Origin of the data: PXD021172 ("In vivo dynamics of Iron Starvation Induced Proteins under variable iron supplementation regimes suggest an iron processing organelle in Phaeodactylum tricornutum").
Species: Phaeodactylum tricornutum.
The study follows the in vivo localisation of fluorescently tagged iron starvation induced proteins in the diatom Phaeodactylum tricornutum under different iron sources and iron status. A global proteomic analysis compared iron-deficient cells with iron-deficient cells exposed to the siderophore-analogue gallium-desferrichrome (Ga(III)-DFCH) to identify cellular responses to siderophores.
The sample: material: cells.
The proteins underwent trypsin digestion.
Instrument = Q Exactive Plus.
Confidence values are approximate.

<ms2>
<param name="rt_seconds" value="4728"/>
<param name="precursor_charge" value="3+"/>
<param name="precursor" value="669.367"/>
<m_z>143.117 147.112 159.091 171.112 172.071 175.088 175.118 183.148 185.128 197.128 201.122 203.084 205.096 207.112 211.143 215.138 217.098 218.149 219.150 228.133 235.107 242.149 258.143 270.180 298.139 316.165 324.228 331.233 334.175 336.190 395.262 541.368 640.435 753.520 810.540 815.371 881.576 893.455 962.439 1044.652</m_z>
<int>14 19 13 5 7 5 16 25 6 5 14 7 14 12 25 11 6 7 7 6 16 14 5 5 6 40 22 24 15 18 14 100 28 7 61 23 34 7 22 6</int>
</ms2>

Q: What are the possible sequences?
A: MAAQEGIGGFYAGLVPILAK
How sure: 0.99
Other candidates: -

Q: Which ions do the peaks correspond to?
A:
| m/z | ion |
|---|---|
| 541.368 | y5 |
| 810.540 | y8 |
| 881.576 | y9 |
| 640.435 | y6 |
| 211.143 | PI internal |
| 183.148 | PI-CO internal |
| 331.233 | y3 |
| 815.371 | b9 |
| 962.439 | b10 |
| 324.228 | PIL internal |
| 147.112 | y1 |
| 235.107 | YA internal |
| 143.117 | GI-CO internal |
| 395.262 | PILA internal |
| 201.122 | y2-NH3 |
| 242.149 | AGL internal |
| 205.096 | GF internal |
| 207.112 | YA-CO internal |
| 203.084 | b2 |
| 753.520 | y7 |
| 218.149 | y2 |
| 185.128 | LA internal |
| 228.133 | GIG internal |
| 197.128 | VP internal |
| 171.112 | GI internal |
| 270.180 | GLV internal |
| 175.088 | a2 |

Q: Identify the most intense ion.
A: The signal at m/z 541.368 is annotated y5: the last 5 residues (PILAK), charge 1+.

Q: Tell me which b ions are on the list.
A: b2, b9 and b10.

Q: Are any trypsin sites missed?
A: There are none.

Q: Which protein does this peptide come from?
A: Mitochondrial phosphate carrier protein (PTTT1_LOCUS47326, A0A8J9SF90), residues 109 to 128.